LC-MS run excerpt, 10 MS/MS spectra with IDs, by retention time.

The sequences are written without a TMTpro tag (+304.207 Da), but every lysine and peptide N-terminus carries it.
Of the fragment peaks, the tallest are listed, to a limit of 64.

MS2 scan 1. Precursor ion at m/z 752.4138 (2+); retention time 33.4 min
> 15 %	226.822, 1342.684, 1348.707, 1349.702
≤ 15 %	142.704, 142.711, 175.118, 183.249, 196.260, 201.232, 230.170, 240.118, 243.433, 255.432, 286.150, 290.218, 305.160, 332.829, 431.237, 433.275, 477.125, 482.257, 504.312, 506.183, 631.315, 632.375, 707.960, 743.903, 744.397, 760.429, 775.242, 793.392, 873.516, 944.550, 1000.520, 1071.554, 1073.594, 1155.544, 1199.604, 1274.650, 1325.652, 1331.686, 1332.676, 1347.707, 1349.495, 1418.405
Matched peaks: y1+ (175.118); y2-NH3+ (286.150); y3+ (431.237); b1+ (433.275); b2+ (504.312); y5+ (631.315); b3+ (632.375); precursor-NH3++ (743.903); y6+ (744.397); b4+ (760.429); b5+ (873.516); b6+ (944.550); y8+ (1000.520); y9+ (1071.554); b7+ (1073.594)
Rank 1: QAQQLAEQQR
ID confidence: 0.99

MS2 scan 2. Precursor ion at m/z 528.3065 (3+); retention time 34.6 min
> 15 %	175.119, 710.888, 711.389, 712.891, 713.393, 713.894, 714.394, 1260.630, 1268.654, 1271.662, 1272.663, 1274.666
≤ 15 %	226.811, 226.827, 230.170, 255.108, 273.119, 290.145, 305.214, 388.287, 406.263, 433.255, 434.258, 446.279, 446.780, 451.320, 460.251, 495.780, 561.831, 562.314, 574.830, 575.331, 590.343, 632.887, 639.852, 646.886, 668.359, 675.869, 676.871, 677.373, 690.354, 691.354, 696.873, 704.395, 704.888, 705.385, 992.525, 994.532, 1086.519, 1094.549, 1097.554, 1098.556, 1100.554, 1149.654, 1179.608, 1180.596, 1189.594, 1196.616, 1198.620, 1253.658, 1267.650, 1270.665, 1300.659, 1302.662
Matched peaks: y1+ (175.119); y2-NH3+ (273.119); y2+ (290.145); intact tag (305.214); a1+ (406.263); b1+ (434.258); y5++ (446.780); y4+ (460.251); b2+ (562.314); y7++ (575.331); b3+ (691.354); y7+ (1149.654)
Rank 1: EQEKGLDR
ID confidence: 0.90

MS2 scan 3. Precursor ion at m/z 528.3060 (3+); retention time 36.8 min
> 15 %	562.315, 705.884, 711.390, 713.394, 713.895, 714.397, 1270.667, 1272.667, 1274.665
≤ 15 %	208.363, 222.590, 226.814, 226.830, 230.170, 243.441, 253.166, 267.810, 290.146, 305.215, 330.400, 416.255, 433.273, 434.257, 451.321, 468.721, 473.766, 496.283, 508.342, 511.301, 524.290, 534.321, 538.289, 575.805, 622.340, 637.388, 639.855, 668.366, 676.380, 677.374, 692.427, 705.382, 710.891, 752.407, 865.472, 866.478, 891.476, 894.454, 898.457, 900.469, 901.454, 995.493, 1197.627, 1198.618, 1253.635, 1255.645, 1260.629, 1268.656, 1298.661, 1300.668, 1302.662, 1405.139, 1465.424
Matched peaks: intact tag (305.215); b4++ (416.255); b1+ (433.273); y1+ (451.321); b5++ (473.766); y2+ (508.342); y6++ (511.301); a2+ (534.321); b6++ (538.289); b2+ (562.315); y3+ (637.388); y4+ (752.407); y5-NH3+ (891.476)
Rank 1: QELRDEGK
ID confidence: 0.90

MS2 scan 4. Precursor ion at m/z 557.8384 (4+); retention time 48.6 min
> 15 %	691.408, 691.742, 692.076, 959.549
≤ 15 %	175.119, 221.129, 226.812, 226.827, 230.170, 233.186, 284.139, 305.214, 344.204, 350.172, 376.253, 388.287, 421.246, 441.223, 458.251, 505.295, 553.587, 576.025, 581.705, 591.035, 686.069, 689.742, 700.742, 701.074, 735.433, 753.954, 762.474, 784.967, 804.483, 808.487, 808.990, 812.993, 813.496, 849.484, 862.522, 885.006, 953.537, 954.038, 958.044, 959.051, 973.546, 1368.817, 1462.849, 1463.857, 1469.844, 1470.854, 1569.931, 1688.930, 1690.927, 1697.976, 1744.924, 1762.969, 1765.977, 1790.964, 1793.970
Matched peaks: y1+ (175.119); intact tag (305.214); b1+ (376.253); y3-NH3+ (441.223); y3+ (458.251); b2+ (505.295); precursor-NH3++++ (553.587); b9+++ (591.035); y8-NH3++ (753.954); y8++ (762.474); y9-NH3++ (804.483); y9++ (812.993); y9++ 13C (813.496); y10++ (862.522)
Rank 1: AEVTGSGKKPWR
ID confidence: 0.90

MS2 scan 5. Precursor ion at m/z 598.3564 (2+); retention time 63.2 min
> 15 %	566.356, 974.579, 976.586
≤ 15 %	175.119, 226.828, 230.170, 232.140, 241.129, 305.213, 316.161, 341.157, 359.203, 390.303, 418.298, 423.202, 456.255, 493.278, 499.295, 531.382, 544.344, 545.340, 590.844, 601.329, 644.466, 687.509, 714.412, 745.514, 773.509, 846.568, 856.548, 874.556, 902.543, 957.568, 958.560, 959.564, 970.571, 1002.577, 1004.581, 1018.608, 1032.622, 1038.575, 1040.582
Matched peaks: y1+ (175.119); intact tag (305.213); y3-CH4SO+ (359.203); a1+ (390.303); b1+ (418.298); y3+ (423.202); b2+ (531.382); precursor-CH4SO++ (566.356); y5-CH4SO+ (601.329); b3+ (644.466); y6-CH4SO+ (714.412); a4+ (745.514); b4+ (773.509); b5-H2O+ (856.548); b5+ (874.556)
Rank 1: LLLETM(ox)R
ID confidence: 0.90

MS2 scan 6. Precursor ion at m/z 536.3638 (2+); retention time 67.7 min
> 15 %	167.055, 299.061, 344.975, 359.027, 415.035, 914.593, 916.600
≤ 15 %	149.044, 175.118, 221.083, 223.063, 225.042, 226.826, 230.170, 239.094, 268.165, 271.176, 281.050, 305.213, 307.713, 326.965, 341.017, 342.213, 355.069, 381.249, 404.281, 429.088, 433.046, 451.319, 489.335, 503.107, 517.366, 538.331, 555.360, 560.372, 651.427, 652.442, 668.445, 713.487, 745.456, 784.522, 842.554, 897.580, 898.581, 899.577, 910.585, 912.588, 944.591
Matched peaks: y1+ (175.118); y2-NH3+ (271.176); intact tag (305.213); y3-NH3+ (342.213); b1+ (404.281); b2+ (517.366); y5-NH3+ (538.331); y5+ (555.360); y6+ (668.445); b4+ (713.487); b5+ (784.522)
Rank 1: VIPVAIR
ID confidence: 0.90

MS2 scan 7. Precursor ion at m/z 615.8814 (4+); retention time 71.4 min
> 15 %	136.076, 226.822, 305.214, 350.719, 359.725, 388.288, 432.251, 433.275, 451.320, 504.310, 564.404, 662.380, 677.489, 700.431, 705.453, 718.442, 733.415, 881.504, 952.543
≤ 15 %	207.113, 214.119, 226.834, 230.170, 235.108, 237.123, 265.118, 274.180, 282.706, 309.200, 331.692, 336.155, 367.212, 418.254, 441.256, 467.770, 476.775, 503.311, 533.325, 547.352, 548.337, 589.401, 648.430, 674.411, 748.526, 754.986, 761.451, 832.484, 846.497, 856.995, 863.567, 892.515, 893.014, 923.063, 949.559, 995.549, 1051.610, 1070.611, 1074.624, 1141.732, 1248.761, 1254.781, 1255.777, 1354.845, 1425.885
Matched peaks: Y immonium (136.076); YA-CO internal (207.113); VN internal (214.119); YA internal (235.108); TY-CO internal (237.123); TY internal (265.118); y2++ (282.706); intact tag (305.214); TYA internal (336.155); b1+ (433.275); y1+ (451.320); b2+ (504.310); NK internal (547.352); KD internal (548.337); y2+ (564.404); a3+ (589.401); y6++ (648.430); NKD internal (662.380); y3+ (677.489); b4-H2O+ (700.431); y7++ (705.453); b4+ (718.442); NKDA internal (733.415); y4+ (748.526); y8++ (754.986); VNKD internal (761.451); b10++ (856.995); b5+ (881.504); b11++ (892.515); b11++ 13C (893.014); b6+ (952.543); b7+ (1051.610)
Rank 1: QALTYAVNKDAIIK
ID confidence: 0.99

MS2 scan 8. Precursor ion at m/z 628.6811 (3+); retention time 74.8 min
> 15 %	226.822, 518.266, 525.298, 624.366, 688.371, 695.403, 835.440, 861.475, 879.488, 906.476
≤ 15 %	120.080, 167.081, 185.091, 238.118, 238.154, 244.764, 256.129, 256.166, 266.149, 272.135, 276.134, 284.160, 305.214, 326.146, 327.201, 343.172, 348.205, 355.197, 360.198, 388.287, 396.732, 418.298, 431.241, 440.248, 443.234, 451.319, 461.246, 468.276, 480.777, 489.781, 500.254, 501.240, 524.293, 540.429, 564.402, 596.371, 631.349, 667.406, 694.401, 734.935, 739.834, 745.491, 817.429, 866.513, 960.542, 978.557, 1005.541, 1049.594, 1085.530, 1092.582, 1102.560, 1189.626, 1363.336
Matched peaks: F immonium (120.080); PS-H2O internal (167.081); PS internal (185.091); APS-H2O internal (238.118); APS internal (256.129); PSV-H2O internal (266.149); y2-NH3+ (272.135); AFG internal (276.134); PSV internal (284.160); intact tag (305.214); y3-NH3+ (343.172); VAPS internal (355.197); y3+ (360.198); y4-H2O+ (443.234); y4+ (461.246); b1+ (468.276); y5-H2O+ (500.254); y5-NH3+ (501.240); y5+ (518.266); b2+ (525.298); a3+ (596.371); b3+ (624.366); y6+ (631.349); a4+ (667.406); y7+ (688.371); b4+ (695.403); y8-H2O+ (817.429); y8+ (835.440); b6-H2O+ (861.475); b6+ (879.488); y9+ (906.476); b7-H2O+ (960.542); b7+ (978.557); y10+ (1005.541); b8+ (1049.594); y11+ (1092.582); y12+ (1189.626)
Rank 1: YGVAPSVAFGLGTANR
ID confidence: 0.99

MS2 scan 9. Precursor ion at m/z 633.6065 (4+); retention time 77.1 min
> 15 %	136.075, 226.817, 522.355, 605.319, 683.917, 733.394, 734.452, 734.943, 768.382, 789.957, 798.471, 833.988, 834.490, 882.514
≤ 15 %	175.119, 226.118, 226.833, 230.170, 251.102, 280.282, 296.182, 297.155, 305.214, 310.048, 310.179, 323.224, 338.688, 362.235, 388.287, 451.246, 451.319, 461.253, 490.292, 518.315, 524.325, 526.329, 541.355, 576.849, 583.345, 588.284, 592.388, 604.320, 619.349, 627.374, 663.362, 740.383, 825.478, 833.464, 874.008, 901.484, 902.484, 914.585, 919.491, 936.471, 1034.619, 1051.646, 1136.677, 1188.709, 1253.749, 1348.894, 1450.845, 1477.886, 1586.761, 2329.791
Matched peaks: Y immonium (136.075); y1+ (175.119); PAQ internal (297.155); intact tag (305.214); b1+ (362.235); b2+ (490.292); y4-NH3+ (524.325); y8++ (526.329); y4+ (541.355); y9++ (576.849); b3+ (605.319); y10++ (627.374); y11++ (683.917); a4+ (740.383); b4+ (768.382); y13-NH3++ (789.957); y13++ (798.471); y14-NH3++ (825.478); y14++ (833.988); y14++ 13C (834.490); y15-NH3++ (874.008); y15++ (882.514); y7+ (914.585); b6+ (936.471); y8-NH3+ (1034.619); y8+ (1051.646); y10+ (1253.749); y12-NH3+ (1450.845)
Rank 1: GQDYPAQTLTTHLFIPLRR
ID confidence: 0.99

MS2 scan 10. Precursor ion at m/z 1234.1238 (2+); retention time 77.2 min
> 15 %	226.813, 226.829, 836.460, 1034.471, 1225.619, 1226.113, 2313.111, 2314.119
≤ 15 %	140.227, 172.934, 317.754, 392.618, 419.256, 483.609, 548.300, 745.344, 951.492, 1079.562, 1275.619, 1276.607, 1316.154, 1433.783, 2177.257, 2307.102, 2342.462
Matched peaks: b2+ (419.256); b3+ (548.300); y7+ (836.460); y8+ (951.492); b7+ (1034.471); y9+ (1079.562); precursor-NH3++ (1225.619); precursor-NH3++ 13C (1226.113); b9+ (1275.619); y12+ (1433.783)
Rank 1: GGEQNEDQLLQDAYLNSLR
ID confidence: 0.90

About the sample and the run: Proteins were subjected to digestion with trypsin. The data come from Orbitrap Fusion Lumos.